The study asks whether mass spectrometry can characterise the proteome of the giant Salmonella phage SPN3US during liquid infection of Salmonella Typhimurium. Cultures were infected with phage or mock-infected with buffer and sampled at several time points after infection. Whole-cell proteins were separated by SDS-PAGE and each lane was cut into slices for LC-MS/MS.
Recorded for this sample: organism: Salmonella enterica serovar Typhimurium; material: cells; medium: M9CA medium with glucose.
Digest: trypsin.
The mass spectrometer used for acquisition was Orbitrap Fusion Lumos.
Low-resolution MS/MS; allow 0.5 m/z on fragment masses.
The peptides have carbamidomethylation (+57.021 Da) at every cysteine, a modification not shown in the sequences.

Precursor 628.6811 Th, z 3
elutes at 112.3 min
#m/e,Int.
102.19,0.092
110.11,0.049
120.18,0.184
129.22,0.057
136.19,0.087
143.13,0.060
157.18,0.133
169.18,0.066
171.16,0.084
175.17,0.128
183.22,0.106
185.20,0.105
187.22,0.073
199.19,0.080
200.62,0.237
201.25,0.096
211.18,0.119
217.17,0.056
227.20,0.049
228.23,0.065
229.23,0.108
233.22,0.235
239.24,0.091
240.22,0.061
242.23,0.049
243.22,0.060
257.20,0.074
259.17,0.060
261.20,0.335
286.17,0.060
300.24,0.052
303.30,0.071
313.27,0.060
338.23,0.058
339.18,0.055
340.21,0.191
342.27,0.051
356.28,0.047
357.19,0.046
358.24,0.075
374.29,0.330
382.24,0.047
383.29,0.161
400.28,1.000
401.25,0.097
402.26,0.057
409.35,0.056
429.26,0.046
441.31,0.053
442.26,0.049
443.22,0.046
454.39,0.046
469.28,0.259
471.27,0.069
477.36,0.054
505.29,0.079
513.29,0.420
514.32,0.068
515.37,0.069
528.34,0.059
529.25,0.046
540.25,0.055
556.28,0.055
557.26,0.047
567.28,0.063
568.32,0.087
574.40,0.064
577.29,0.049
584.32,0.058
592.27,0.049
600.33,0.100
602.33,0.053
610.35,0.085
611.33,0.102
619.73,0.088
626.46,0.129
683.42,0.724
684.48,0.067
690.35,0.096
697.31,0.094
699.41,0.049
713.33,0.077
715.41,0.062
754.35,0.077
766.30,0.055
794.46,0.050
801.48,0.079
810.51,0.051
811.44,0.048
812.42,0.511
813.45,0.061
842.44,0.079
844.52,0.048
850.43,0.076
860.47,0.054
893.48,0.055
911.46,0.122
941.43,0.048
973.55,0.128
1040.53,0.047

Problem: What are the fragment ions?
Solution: 120.18 = Imm-F; 157.18 = y1-H2O; 175.17 = y1; 200.62 = y4++; 228.23 = y2-H2O; 229.23 = y2-NH3; 233.22 = a2; 243.22 = b2-H2O; 261.20 = b2; 286.17 = y3-NH3; 303.30 = y3; 356.28 = b3-H2O; 374.29 = b3; 382.24 = y4-H2O; 383.29 = y4-NH3; 400.28 = y4; 401.25 = y4 M+1; 505.29 = b4; 513.29 = y5; 514.32 = y5 M+1; 584.32 = b5-H2O; 602.33 = b5; 626.46 = y6; 683.42 = y7; 684.48 = y7 M+1; 690.35 = y13++; 715.41 = b6; 812.42 = y8 or y15++; 844.52 = b7; 911.46 = y9; 973.55 = b8; 1040.53 = y10

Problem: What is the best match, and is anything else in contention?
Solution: LFLMPLEEVEGILPGAR (very high, 99%)

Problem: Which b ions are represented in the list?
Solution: b2, b3, b4, b5, b6, b7 and b8.